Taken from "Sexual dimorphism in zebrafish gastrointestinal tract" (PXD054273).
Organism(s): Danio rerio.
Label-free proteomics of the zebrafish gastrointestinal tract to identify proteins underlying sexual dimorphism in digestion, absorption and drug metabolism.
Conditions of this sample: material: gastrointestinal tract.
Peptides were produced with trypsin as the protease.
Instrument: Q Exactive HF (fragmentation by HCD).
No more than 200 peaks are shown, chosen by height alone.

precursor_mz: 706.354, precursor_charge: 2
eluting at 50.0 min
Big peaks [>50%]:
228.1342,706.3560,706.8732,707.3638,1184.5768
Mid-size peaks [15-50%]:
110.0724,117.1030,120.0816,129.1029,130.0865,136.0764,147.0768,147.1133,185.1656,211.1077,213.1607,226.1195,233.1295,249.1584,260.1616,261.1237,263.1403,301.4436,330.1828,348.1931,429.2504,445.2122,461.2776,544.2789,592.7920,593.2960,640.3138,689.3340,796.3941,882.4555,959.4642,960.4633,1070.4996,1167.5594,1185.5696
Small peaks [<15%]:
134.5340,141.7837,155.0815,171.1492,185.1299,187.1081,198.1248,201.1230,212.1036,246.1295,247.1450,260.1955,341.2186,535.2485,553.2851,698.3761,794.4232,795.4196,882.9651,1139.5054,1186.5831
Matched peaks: 147.1133 y1, 553.2851 y4, 640.3138 y5, 796.3941 y7, 959.4642 y8, 1184.5768 y10, 592.7920 y10(2+), 228.1342 b2, 129.1029 y1-H2O, 130.0865 y1-NH3, 1070.4996 y9-NH3, 1167.5594 y10-NH3, 211.1077 b2-NH3, 706.3560 precursor(2+), 136.0764 Y immonium, 593.2960 y10(2+)+i, 960.4633 y8+i
Candidate: VQPQYGVSGYWK, probability 0.99
Molecular formula: C67H94N16O18; Monoisotopic mass: 1410.6932 Da; Share of listed intensity explained: 38%; Backbone bonds with an ion: 6 of 11; Protein: Calcium uptake protein 2, mitochondrial (micu2, Q1LYC5); Protein's organism: Danio rerio; Neutral mass: 1410.693 Da; Residues the ladder does not order: V1-Q2, P3-Q4, G6-V7, G9-W11